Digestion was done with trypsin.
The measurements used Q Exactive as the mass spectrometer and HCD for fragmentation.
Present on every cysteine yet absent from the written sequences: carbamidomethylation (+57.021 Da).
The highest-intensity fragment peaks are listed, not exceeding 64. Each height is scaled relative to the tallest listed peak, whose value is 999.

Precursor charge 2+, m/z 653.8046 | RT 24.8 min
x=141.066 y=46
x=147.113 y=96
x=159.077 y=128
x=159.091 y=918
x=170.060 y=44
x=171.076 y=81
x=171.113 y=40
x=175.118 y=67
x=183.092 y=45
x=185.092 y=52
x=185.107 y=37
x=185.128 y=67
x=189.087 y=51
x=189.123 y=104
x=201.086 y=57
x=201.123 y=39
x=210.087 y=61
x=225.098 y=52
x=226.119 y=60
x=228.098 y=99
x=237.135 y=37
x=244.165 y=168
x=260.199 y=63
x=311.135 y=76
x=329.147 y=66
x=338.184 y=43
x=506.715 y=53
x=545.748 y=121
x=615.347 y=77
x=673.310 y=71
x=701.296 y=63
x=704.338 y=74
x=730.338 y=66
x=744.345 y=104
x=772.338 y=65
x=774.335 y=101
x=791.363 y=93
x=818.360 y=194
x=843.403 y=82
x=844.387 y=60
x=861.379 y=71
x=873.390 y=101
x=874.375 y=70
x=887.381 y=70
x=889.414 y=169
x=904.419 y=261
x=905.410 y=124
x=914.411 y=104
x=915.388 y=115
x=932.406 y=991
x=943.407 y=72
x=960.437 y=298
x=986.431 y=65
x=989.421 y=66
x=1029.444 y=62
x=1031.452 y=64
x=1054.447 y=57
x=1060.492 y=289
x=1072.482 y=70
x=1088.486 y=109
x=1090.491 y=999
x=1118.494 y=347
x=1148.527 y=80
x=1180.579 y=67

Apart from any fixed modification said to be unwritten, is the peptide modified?
Modifications to report: none.

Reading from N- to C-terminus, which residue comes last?
It is alanine (A).

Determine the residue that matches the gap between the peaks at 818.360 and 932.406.
Here the gap is 114.046, a match for asparagine (N) with its residue mass of 114.043.

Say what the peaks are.
189.123 -> y2 +VA; 889.414 -> y7; 960.437 -> y8 +A; 1148.527 -> y10 +ST; 159.077 -> b2 +AS; 818.360 -> b8; 932.406 -> b9 +N; 1118.494 -> b10 +W; 171.113 -> y2-H2O; 141.066 -> b2-H2O; 228.098 -> b3-H2O; 329.147 -> b4-H2O; 914.411 -> b9-H2O; 915.388 -> b9-NH3; 1090.491 -> a10; 171.076 -> ST-H2O internal; 189.087 -> ST internal; 201.086 -> AE internal; 159.091 -> imm(W)

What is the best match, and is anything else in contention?
ASSTAERDNWVA
How sure: 0.99

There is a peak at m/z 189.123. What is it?
The ion observed at m/z 189.123 is y2. It represents the last 2 residues (VA), charge 1+.

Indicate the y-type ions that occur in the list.
y2, y7, y8 and y10.